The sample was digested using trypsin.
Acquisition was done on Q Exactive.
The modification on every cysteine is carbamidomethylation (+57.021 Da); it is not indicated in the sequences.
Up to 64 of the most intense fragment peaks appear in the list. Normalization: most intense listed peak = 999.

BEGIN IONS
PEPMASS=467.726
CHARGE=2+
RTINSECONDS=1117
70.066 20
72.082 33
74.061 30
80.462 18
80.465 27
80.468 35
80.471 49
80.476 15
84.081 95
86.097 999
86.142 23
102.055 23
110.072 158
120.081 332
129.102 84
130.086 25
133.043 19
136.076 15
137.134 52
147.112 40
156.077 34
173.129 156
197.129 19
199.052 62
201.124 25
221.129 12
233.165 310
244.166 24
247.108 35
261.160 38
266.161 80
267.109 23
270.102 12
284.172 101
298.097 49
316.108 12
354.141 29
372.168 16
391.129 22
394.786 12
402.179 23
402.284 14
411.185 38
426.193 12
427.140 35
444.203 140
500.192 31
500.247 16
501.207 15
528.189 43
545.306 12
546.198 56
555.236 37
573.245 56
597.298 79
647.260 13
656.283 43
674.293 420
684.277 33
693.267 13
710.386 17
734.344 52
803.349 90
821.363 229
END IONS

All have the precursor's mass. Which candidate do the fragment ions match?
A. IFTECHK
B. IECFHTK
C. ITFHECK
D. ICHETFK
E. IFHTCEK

A = IFTECHK.

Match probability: 0.99
Labelled peaks:
immonium T: 74.06
immonium K-NH3: 84.08
immonium L/I: 86.10
immonium E: 102.06
immonium H: 110.07
immonium F: 120.08
y1-H2O: 129.10
y1-NH3: 130.09
immonium C(cam): 133.04
y1: 147.11
a2: 233.17
b2: 261.16
y2-H2O: 266.16
internal-CH-CO: 270.10
y2: 284.17
internal-CH: 298.10
internal-TEC: 391.13
y6-H2O++: 402.18
y6++: 411.19
y3-H2O: 426.19
internal-ECH: 427.14
y3: 444.20
internal-TECH: 528.19
y4-H2O: 555.24
y4: 573.25
y5-H2O: 656.28
y5: 674.29
y6-H2O: 803.35
y6: 821.36